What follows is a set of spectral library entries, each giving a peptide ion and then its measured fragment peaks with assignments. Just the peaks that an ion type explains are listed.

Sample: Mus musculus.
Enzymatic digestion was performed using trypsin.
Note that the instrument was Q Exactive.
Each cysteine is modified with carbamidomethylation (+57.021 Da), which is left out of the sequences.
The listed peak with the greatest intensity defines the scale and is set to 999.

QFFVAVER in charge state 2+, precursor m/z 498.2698
> 84.0438 200 = immonium E-18
> 101.0702 100 = a1
> 102.0537 71 = immonium E
> 120.0802 999 = immonium F
> 175.1190 161 = y1
> 219.1469 39 = int(FV-28)
> 247.1441 20 = int(FV)
> 248.1386 91 = a2
> 258.1229 119 = b2-18
> 276.1310 32 = b2
> 287.1357 37 = y2-17
> 318.1836 18 = int(FVA)
> 403.2278 98 = y3
> 406.1782 32 = b3-17
> 474.2688 301 = y4
> 573.3369 179 = y5
> 720.4020 321 = y6
Estimated confidence: almost certain

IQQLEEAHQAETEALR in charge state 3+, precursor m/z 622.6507
> 84.0447 169 = immonium E-18
> 86.0966 999 = immonium L/I
> 101.0714 83 = immonium Q
> 102.0550 71 = immonium E
> 110.0714 100 = immonium H
> 175.1194 31 = y1
> 225.1236 37 = b2-17
> 242.1504 174 = b2
> 359.2364 23 = y3
> 370.2103 25 = b3
> 589.3281 40 = y5
> 789.3958 120 = y7
> 804.3973 30 = y14-17^2
> 917.4645 86 = y8
> 1054.5348 27 = y9
> 1055.5426 29 = y9 isotope
Estimated confidence: almost certain

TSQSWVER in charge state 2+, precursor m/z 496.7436
> 84.0445 999 = immonium E-18
> 101.0703 576 = immonium Q
> 102.0548 223 = immonium E
> 159.0905 106 = immonium W
> 161.0908 264 = a2
> 171.0750 136 = b2-18
> 175.1191 337 = y1
> 189.0865 134 = b2
> 303.1310 66 = int(SQS)
> 304.1600 57 = y2
> 403.2282 143 = y3
> 589.2999 131 = y4
> 676.3429 497 = y5
> 787.3784 97 = y6-17
> 804.3959 236 = y6
> 891.4304 71 = y7
Estimated confidence: almost certain

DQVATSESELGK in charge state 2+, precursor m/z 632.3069
> 84.0436 127 = immonium E-18
> 84.0802 183 = immonium K-17
> 86.0958 161 = immonium L/I
> 88.0385 174 = a1
> 101.0711 56 = immonium Q
> 102.0537 46 = immonium E
> 129.1020 199 = y1-18
> 143.1170 24 = int(VA-28)
> 147.1115 48 = y1
> 171.1110 26 = int(VA)
> 204.1344 93 = y2
> 216.0956 96 = a2
> 226.0809 93 = b2-18
> 227.0645 175 = b2-17
> 244.0916 999 = b2
> 317.2168 91 = y3
> 343.1582 173 = b3
> 533.2877 66 = y5
> 749.3681 128 = y7
> 850.4135 194 = y8
> 903.4419 58 = y9-18
> 921.4558 343 = y9
> 1020.5206 145 = y10
Estimated confidence: almost certain